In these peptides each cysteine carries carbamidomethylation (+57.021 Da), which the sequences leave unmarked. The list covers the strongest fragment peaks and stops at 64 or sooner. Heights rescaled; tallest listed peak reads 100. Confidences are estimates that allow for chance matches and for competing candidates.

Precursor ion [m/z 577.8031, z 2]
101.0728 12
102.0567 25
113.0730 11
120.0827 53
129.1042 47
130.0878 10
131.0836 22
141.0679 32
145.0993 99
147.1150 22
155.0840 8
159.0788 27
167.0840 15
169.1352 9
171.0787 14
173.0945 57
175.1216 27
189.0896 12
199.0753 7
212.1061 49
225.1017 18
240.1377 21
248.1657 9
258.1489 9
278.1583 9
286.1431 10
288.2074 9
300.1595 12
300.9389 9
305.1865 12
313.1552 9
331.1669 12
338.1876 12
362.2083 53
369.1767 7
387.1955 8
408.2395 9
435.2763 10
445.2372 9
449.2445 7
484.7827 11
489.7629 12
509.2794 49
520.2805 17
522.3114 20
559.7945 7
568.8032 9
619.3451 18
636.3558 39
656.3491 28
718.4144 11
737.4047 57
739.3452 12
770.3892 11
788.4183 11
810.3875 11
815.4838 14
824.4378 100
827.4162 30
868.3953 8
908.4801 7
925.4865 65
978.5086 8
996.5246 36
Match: GTATSTNSFIR
Estimated confidence: secure, 99%
PTMs: none
Formula: C48H79N15O18
Precursor error: +16.4 ppm
Share of listed intensity explained: 55%
Bond coverage: 9 of 10
Order taken from the database: G1-T2
Peak labels: {"120.0827": "immonium F", "131.0836": "a2", "141.0679": "b2-H2O", "145.0993": "internal-TA-CO", "155.0840": "internal-TA-H2O", "159.0788": "b2", "171.0787": "internal-TS-H2O", "173.0945": "internal-TA", "175.1216": "y1", "189.0896": "internal-TS", "212.1061": "b3-H2O", "288.2074": "y2", "313.1552": "b4-H2O", "331.1669": "b4", "435.2763": "y3", "489.7629": "y9-H2O^2", "522.3114": "y4", "636.3558": "y5", "737.4047": "y6", "824.4378": "y7", "925.4865": "y8", "978.5086": "y9-H2O", "996.5246": "y9"}

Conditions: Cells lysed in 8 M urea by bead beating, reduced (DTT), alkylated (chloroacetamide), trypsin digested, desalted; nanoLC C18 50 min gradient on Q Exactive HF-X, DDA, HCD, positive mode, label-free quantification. Sample details: material: bacterial cells; medium: meat simulation medium; time: exponential growth phase. Protein cleavage by trypsin. The measurements used Q Exactive HF-X as the mass spectrometer and HCD for fragmentation.